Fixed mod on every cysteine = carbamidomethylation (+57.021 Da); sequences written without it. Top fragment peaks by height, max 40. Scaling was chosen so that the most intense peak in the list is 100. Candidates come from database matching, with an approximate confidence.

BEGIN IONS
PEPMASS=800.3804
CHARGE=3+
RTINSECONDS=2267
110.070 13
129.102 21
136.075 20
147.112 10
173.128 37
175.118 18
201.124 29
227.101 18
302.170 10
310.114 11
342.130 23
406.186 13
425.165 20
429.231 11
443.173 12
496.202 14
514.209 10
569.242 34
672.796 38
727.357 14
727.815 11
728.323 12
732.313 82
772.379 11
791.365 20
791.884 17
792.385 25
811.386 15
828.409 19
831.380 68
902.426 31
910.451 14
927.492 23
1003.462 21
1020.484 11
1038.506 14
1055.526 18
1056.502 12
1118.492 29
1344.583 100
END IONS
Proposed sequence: TVTLNGQNVQPEDTAVYYCAR
Match confidence: 0.99
PTMs: only the fixed ones; Precursor error: -1.2 ppm; Matched intensity: 75%; Measured neutral mass: 2398.119 Da; Order taken from the database: T1-V2, L4-N8, P11-E12, C19-A20
Explained peaks: 175.118 (y1), 406.186 (y3), 569.242 (y4), 732.313 (y5), 831.380 (y6), 902.426 (y7), 1003.462 (y8), 1118.492 (y9), 1344.583 (y11), 672.796 (y11 2+), 201.124 (b2), 302.170 (b3), 828.409 (b8), 927.492 (b9), 727.815 (y12-H2O 2+), 811.386 (b8-NH3), 910.451 (b9-NH3), 1038.506 (b10-NH3), 173.128 (a2), 227.101 (int. PE), 342.130 (int. PED), 443.173 (int. PEDT), 514.209 (int. PEDTA), 136.075 (imm(Y)), 728.323 (y12-H2O 2+ M+1)

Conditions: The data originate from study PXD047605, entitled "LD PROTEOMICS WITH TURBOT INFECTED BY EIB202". Organism: Scophthalmus maximus. Sample conditions: material: liver lipid droplets; time: 48 hours post-injection; treatment: PBS injection (control). The proteins were cleaved with trypsin. Recorded with HCD fragmentation (instrument: Q Exactive HF).